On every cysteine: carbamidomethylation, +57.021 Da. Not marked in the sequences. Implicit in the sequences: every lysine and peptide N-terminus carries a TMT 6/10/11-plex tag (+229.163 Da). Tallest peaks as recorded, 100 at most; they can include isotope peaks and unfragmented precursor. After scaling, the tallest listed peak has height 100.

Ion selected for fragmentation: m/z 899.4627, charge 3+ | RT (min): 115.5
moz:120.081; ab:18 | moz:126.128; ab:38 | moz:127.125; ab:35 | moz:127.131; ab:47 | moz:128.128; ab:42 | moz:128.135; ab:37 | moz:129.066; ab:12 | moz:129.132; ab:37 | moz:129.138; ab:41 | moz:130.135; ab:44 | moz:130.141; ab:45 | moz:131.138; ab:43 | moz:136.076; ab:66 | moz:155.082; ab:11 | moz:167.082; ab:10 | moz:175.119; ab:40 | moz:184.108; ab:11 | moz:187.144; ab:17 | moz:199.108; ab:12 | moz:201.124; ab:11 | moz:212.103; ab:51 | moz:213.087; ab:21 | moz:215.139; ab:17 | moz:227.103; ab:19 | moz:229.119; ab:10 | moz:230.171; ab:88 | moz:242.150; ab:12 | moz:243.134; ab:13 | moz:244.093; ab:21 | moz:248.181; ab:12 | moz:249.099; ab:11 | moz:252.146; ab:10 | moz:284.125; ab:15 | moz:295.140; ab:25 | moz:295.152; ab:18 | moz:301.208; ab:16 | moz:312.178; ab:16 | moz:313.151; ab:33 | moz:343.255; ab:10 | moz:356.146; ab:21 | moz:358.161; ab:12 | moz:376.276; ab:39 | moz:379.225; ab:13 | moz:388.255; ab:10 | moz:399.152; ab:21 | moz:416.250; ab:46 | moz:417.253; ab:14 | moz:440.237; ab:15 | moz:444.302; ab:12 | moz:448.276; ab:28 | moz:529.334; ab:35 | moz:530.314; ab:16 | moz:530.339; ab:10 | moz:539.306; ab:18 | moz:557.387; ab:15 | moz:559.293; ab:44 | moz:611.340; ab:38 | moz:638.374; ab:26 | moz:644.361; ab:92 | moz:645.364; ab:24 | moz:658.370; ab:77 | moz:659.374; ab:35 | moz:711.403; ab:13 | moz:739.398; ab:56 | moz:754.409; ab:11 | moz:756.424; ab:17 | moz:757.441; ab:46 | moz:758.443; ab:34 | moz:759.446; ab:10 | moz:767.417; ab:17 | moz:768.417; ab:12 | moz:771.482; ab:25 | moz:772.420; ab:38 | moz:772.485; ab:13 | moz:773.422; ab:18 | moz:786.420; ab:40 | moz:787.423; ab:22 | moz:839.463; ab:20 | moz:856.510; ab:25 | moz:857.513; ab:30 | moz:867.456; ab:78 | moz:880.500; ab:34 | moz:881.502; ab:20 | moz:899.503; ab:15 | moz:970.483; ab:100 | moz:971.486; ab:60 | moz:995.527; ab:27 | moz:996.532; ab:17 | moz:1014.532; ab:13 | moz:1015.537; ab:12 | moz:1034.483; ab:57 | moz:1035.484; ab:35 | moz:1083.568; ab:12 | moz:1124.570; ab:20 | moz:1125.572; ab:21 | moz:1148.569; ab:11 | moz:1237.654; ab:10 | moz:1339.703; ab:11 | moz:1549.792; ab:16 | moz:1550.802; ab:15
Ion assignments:
175.119: y1+
312.178: y2+
440.237: y3+
539.306: y4+
638.374: y5+
767.417: y6+
880.500: y7+
995.527: y8+
1124.570: y9+
1237.654: y10+
1549.792: y13+
416.250: b1+
529.334: b2+
644.361: b3+
772.420: b4+
1034.483: b6+
295.152: y2-NH3+
754.409: b4-H2O+
970.483: b6-CH4SO+
1083.568: b7-CH4SO+
388.255: a1+
295.140: internal-PNT-H2O
313.151: internal-PNT
358.161: internal-LED
230.171: cleaved tag
126.128: reporter ion
127.125: reporter ion
127.131: reporter ion
128.128: reporter ion
128.135: reporter ion
129.132: reporter ion
129.138: reporter ion
130.135: reporter ion
130.141: reporter ion
131.138: reporter ion
417.253: b1+ M+1
530.339: b2+ M+1
645.364: b3+ M+1
768.417: y6+ M+1
773.422: b4+ M+1
881.502: y7+ M+1
971.486: b6-CH4SO+ M+1
996.532: y8+ M+1
1035.484: b6+ M+1
1125.572: y9+ M+1
1550.802: y13+ M+1
Rank 1: WLDQM[Oxidation]DIPNTLEDLEVVQHR
Estimated probability: 99%
Modified residues: oxidation on M5; Cleavages seen: 16 of 19; Protein match: Spectrin beta chain, erythrocytic (Sptb, P15508); Protein positions: 862-881; Protein's organism: Mus musculus; Observed mass: 2695.366 Da; Order taken from the database: M5-D6, P8-T10

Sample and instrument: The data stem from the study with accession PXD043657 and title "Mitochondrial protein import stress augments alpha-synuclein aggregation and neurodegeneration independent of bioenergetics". Sample: Mus musculus. Recorded for this sample: material: spinal cord, Triton X-100 insoluble fraction; extract: 0.5% Triton X-100 insoluble fraction. The peptides result from digestion with trypsin. MS used: Orbitrap Fusion Lumos.